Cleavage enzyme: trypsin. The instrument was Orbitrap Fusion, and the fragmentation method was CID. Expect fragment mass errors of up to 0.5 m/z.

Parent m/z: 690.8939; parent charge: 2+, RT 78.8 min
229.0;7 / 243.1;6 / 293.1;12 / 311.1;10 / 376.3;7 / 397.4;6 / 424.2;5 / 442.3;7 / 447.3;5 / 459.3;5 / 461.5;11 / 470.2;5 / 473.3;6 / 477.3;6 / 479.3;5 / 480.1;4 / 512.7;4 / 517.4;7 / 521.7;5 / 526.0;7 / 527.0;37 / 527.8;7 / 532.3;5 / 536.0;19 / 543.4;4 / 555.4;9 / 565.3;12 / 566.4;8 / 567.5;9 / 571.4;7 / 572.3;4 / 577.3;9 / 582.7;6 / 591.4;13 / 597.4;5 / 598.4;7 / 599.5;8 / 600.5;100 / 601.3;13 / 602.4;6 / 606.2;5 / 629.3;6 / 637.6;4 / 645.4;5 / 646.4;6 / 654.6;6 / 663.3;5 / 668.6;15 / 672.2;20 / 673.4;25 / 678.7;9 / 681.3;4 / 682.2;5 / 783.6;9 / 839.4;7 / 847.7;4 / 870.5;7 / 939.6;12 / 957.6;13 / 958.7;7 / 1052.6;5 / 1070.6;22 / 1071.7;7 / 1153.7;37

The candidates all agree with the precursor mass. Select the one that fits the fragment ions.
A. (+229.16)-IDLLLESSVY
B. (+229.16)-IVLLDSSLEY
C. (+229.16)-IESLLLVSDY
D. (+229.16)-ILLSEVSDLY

B

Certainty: 0.99
Peak labels: b8+ at 1070.6 | b4+ at 668.6 | b7+ at 957.6 | y2-H2O+ at 293.1 | b7-H2O+ or y8+ at 939.6 | y2+ at 311.1 | b5+ at 783.6 | b3+ at 555.4 | b7+ iso1 at 958.7 | b6+ at 870.5 | b2+ at 442.3 | b8+ iso1 at 1071.7 | y5+ at 598.4 | y3+ at 424.2 | b8-H2O+ at 1052.6